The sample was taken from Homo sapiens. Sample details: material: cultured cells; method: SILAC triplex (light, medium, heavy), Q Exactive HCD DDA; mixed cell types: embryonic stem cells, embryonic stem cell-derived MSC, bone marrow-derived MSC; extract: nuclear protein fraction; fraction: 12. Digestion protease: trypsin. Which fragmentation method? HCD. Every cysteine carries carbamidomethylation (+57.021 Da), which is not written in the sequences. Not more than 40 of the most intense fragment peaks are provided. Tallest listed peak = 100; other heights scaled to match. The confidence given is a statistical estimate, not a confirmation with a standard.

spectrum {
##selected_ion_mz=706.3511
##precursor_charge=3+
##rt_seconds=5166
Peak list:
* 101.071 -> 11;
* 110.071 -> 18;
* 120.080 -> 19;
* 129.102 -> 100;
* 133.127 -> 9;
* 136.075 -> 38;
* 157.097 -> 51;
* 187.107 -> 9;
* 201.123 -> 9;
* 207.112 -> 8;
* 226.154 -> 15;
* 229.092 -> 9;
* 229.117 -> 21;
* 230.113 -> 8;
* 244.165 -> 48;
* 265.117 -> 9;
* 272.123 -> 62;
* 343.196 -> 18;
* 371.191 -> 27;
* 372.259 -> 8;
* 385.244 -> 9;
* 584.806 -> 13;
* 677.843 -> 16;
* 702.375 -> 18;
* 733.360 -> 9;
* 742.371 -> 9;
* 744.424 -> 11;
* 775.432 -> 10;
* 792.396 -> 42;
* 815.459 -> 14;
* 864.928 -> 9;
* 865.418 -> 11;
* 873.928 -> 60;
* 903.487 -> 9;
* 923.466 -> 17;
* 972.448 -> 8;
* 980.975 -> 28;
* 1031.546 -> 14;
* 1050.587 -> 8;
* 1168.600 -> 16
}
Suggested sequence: [+43.0058]-LDVYTQWHQQSQSTKPK
Assignment confidence: very strong
PTMs: carbamylation on the N-terminus
Molecular formula: C93H141N27O30
Mass error: -1.1 ppm
Intensity explained: 81%
Organism: Homo sapiens
Order not shown by the fragments: T5-Q6, S11-T14, P16-K17
Annotation:
244.165	y2 +PK
372.259	y3 +K
775.432	y7
903.487	y8 +Q
1031.546	y9 +Q
1168.600	y10 +H
584.806	y10(2+)
677.843	y11(2+) +W
792.396	y13(2+) +TQ
873.928	y14(2+) +Y
923.466	y15(2+) +V
980.975	y16(2+) +D
157.097	b1 +[+43.0058]-L
272.123	b2 +D
371.191	b3 +V
226.154	y2-H2O
733.360	y12-NH3(2+)
864.928	y14-H2O(2+)
865.418	y14-NH3(2+)
129.102	a1
343.196	a3
230.113	internal TQ
265.117	internal YT
101.071	Imm-Q
110.071	Imm-H
136.075	Imm-Y